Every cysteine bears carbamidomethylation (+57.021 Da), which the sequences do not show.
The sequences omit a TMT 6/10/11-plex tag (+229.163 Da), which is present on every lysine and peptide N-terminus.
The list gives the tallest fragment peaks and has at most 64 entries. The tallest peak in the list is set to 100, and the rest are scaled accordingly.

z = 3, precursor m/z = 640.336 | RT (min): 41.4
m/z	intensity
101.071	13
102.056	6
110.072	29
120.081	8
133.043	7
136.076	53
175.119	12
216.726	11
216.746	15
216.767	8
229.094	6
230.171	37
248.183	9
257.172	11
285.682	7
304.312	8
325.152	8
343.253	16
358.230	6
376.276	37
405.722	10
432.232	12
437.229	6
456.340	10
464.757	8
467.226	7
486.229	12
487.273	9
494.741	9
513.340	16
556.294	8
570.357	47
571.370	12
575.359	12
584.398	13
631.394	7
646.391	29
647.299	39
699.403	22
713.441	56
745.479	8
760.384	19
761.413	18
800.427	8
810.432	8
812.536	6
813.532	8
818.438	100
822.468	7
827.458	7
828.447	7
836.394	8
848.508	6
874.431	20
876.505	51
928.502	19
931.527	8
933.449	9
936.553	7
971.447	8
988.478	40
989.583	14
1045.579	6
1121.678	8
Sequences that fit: {"QECLNNIGDASSLIR": 0.99}
Molecular formula: C76[13C]4H136N23[15N]O28S
Monoisotopic mass: 1917.9781 Da
Bonds covered: 11 of 14
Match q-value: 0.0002
Protein: Transportin 2 (Tnpo2, D3ZER6)
Location: 91-105
Labelled peaks:
ion	m/z
y8	818.438
b6	988.478
b3	647.299
whole tag	230.171
y6	646.391
b5	874.431
b4	760.384
y7	761.413
immonium Q	101.071
y5	575.359
y1	175.119
b2	487.273
b6-NH3	971.447
y8-H2O	800.427
y9	931.527
immonium C(cam)	133.043
b1	358.230
y10	1045.579
immonium E	102.056
Another precursor seems to contribute: ILQEYITQEGHK/3 at m/z 639.70, with y1 376.276, b2 456.340, y2 513.340, y3 570.357, b3 584.398, y4 699.403, b4 713.441, y5 827.458, b5 876.505

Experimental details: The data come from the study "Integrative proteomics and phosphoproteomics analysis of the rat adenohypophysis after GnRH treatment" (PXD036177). Organism of origin: Rattus norvegicus. The sample: material: adenohypophysis; multiplexed conditions: negative control and GnRH (gonadorelin) treated. Proteolysis was carried out with trypsin. The mass spectrometer used was Q Exactive HF, with HCD as the fragmentation method.